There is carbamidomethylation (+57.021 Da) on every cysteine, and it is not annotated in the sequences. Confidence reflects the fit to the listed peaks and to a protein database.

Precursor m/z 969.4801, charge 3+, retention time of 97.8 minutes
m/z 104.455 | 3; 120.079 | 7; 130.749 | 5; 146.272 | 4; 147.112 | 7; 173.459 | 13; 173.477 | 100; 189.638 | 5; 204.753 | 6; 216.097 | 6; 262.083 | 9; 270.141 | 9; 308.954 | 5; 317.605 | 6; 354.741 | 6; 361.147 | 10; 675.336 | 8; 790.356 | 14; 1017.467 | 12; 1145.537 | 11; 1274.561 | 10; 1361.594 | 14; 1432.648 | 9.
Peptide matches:
1. TCVLFNVGALASQIASEQNLDNDEGLK [fairly high, 90%]
Modifications: only the fixed ones
Theoretical neutral mass: 2905.4128 Da
Matched intensity: 40%
Cleavages seen: 10 of 26
Source protein: Programmed cell death 6-interacting protein (ROHU_020734, A0A498NAQ7)
Residues: 650-676
Taxon: Labeo rohita
Interpreted peaks: 120.08 F immonium | 147.11 y(1) | 262.08 b(2) | 361.15 b(3) | 675.34 y(6) | 790.36 y(7) | 1017.47 y(9) | 1145.54 y(10) | 1274.56 y(11) | 1361.59 y(12) | 1432.65 y(13)

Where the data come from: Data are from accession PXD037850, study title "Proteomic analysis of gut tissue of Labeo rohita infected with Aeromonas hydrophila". The origin of the sample is Labeo rohita. The sample: material: intestine tissue; treatment: vehicle (PBS injection); time: 48 hours post infection. Proteolysis was carried out with trypsin. Recorded with HCD fragmentation (instrument: Orbitrap Fusion).